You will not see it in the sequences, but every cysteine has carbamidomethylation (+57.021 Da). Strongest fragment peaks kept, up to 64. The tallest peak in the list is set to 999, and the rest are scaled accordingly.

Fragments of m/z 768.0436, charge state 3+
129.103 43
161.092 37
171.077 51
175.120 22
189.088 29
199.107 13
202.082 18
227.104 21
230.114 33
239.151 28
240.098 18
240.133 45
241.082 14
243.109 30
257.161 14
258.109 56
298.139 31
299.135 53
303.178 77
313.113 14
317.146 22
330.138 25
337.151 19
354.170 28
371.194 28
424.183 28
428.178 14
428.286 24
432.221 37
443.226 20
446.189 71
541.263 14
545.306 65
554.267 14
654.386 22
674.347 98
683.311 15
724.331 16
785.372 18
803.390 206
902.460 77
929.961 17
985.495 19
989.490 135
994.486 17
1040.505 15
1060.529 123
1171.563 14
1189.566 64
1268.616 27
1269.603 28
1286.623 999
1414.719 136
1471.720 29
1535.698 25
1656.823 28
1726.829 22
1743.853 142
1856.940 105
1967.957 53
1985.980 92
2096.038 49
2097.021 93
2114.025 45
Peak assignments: y11 = 1286.62, y6 = 803.39, y15 = 1743.85, y12 = 1414.72, y8 = 989.49, y9 = 1060.53, y16 = 1856.94, y5 = 674.35, y18-NH3 = 2097.02, y17 = 1985.98, y2 = 303.18, y7 = 902.46, b4 = 446.19, y4 = 545.31, y10 = 1189.57, internal QE = 258.11, b3-H2O = 299.14, y17-H2O = 1967.96, b2-H2O = 171.08, y18-H2O = 2096.04, y18 = 2114.03, a2 = 161.09, y3 = 432.22, internal TQ = 230.11, internal PEA = 298.14, internal NQ = 243.11, b2 = 189.09, internal QEL = 371.19, y14 = 1656.82, y11-NH3 = 1269.60, y11-H2O = 1268.62, y15-NH3 = 1726.83, y1 = 175.12, b3 = 317.15, internal PE = 227.10, internal LSNQ = 443.23, internal SN = 202.08, internal QE-H2O = 240.10, internal QK = 257.16, b5-H2O = 541.26, b4-H2O = 428.18, y10-H2O = 1171.56, internal PE-CO = 199.11
Proposed sequence: STQELSNQKPEASVEELEQR (99%)
Molecular formula: C94H156N28O39; Intensity explained: 87%; Bond coverage: 17 of 19; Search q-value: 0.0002; From protein: Uncharacterized protein LOC113492280 (LOC113492280, A0A7E5VB63); Protein positions: 117-136

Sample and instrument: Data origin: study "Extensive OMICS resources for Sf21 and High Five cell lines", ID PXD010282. The study covers Spodoptera frugiperda and Trichoplusia ni. The sample: strain: High Five; material: cells; extract: tryptic peptides, high pH reversed-phase prefractionated; method: MaxQuant Andromeda peak list, HCD FTMS. Proteins were cut into peptides with trypsin. Processing: isotope clusters collapsed and converted to charge 1; other peaks left as measured.